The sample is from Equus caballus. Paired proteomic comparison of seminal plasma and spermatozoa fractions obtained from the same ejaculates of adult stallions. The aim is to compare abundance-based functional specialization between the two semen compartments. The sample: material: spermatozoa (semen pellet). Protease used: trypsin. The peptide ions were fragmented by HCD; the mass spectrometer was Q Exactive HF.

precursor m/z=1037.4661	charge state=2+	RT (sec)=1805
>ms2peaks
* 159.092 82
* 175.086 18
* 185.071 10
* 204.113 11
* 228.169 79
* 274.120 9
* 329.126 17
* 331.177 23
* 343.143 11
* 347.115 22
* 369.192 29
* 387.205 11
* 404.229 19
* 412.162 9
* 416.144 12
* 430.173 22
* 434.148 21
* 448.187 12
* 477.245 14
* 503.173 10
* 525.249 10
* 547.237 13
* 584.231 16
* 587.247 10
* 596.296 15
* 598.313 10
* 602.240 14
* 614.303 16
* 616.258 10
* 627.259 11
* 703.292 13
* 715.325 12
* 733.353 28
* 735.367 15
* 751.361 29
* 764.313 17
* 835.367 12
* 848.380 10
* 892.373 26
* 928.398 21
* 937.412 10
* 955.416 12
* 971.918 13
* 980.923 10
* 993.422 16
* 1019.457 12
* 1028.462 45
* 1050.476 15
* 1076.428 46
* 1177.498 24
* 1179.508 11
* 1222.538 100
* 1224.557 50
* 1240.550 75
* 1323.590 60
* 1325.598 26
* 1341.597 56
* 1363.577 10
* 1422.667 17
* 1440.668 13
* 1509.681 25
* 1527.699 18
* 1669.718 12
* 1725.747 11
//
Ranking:
1. ISWC[+57.0215]SVTPNYDHHGAW[+15.9949]K (0.75)
Neutral mass: 2072.918 Da
What each peak is: 477.245 [y4] | 614.303 [y5] | 751.361 [y6] | 1240.550 [y10] | 1341.597 [y11] | 1440.668 [y12] | 1527.699 [y13] | 937.412 [y15(2+)] | 980.923 [y16(2+)] | 387.205 [b3] | 547.237 [b4] | 1725.747 [b15] | 331.177 [y2-H2O] | 848.380 [y7-H2O] | 1222.538 [y10-H2O] | 1422.667 [y12-H2O] | 1509.681 [y13-H2O] | 1669.718 [y14-H2O] | 835.367 [y14-H2O(2+)] | 928.398 [y15-H2O(2+)] | 971.918 [y16-H2O(2+)] | 369.192 [b3-H2O] | 616.258 [b5-H2O] | 715.325 [b6-H2O] | 955.416 [b16-H2O(2+)] | 1028.462 [precursor-H2O(2+)] | 274.120 [internal-SW] | 347.115 [internal-WC[+57.0215]] | 434.148 [internal-SWC[+57.0215]] | 448.187 [internal-C[+57.0215]SVT] | 764.313 [internal-PNYDHH] | 159.092 [immonium W]